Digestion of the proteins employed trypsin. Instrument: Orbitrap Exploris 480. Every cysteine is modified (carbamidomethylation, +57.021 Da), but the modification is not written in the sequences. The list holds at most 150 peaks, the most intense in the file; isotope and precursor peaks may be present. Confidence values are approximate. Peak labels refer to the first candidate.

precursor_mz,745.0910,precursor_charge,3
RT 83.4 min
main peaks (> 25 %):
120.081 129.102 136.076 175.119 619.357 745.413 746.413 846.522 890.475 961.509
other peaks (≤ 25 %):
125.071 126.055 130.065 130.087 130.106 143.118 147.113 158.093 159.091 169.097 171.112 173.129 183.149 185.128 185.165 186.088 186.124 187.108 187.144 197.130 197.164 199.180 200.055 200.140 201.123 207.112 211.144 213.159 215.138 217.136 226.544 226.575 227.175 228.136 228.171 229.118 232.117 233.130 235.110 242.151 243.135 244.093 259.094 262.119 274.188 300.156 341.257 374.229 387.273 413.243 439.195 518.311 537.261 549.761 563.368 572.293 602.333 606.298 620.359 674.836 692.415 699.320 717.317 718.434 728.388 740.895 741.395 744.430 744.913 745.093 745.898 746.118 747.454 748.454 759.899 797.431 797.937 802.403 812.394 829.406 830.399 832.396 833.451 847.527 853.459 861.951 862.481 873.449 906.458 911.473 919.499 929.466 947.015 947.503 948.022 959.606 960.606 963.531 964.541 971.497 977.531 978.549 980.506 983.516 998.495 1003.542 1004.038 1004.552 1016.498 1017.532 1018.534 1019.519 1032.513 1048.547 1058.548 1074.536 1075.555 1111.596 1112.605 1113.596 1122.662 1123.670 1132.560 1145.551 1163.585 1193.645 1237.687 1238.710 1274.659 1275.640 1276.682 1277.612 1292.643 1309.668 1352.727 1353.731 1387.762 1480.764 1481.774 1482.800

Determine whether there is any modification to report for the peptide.
No, none.

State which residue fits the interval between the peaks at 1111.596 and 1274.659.
Difference 163.063, in line with tyrosine (Y) (residue mass 163.063).

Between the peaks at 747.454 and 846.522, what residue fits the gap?
The residue mass of valine (V) is 99.068, which matches the gap of 99.068.

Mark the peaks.
175.12 -> y1, 619.36 -> y5, 747.45 -> y6, 374.23 -> y6 2+, 846.52 -> y7, 959.61 -> y8, 1122.66 -> y9, 1237.69 -> y10, 1352.73 -> y11, 1480.76 -> y13, 740.90 -> y13 2+, 797.43 -> y14 2+, 861.95 -> y15 2+, 947.02 -> y17 2+, 1003.54 -> y18 2+, 228.17 -> b2, 341.26 -> b3, 1111.60 -> b11, 1274.66 -> b12, 1387.76 -> b13, 158.09 -> y1-NH3, 602.33 -> y5-NH3, 853.46 -> y15-NH3 2+, 211.14 -> b2-NH3, 978.55 -> b10-H2O, 745.09 -> prec 3+, 242.15 -> int. LGA, 244.09 -> int. GAD, 300.16 -> int. GLE, 413.24 -> int. LGLE, 120.08 -> imm(F), 136.08 -> imm(Y), 620.36 -> y5 isotope, 741.40 -> y13 2+ isotope, 748.45 -> y6 isotope, 797.94 -> y14 2+ isotope, 847.53 -> y7 isotope, 960.61 -> y8 isotope, 1004.04 -> y18 2+ isotope, 1112.61 -> b11 isotope, 1123.67 -> y9 isotope, 1353.73 -> y11 isotope, 1481.77 -> y13 isotope

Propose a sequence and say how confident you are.
KVLGLELGADDYIVKPFSIR
Estimated confidence: secure, 99%
Other contenders: none close

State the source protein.
Response regulator with CheY-like receiver domain and winged-helix DNA-binding domain (Ferpe_0080, H9U9P9), residues 92 to 111.